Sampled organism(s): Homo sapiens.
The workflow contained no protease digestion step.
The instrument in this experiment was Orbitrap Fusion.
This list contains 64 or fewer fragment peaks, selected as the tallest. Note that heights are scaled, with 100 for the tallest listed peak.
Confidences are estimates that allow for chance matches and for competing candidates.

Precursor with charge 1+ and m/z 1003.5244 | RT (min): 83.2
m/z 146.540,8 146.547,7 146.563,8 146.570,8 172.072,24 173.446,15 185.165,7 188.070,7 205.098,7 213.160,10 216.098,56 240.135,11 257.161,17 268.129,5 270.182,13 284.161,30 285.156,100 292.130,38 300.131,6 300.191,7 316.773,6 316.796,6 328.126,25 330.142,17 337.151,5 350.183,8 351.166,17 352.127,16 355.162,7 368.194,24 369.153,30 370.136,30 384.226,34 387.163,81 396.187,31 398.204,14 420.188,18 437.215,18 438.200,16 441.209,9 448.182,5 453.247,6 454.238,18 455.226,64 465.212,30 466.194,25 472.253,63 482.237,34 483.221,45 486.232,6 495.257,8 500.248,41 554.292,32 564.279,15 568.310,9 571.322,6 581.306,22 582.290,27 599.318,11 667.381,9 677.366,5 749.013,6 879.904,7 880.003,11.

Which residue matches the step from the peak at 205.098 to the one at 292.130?
The two peaks differ by 87.032; this matches serine (S), residue mass 87.032.

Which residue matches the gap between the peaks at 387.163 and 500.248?
Here the gap is 113.085, a match for leucine or isoleucine (L/I) with its residue mass of 113.084.

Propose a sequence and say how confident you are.
- SQNGIVLSW (prob. 0.99)

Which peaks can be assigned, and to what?
285.16 int(NGI), 387.16 b4, 472.25 a5, 216.10 b2, 483.22 b5-NH3, 500.25 b5, 292.13 y2, 482.24 b5-H2O, 384.23 int(NGIV), 370.14 b4-NH3, 369.15 b4-H2O, 582.29 b6-NH3, 581.31 b6-H2O, 330.14 b3, 270.18 int(GIV), 599.32 b6, 300.19 int(VLS), 205.10 y1, 300.13 int(QNG), 571.32 a6

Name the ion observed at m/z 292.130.
You are looking at y2 at m/z 292.130, which corresponds to the last 2 residues (SW), charge 1+.

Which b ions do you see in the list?
b2, b3, b4, b5 and b6.

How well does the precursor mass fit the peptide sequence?
+3.7 ppm, based on a calculated m/z of 1003.5207.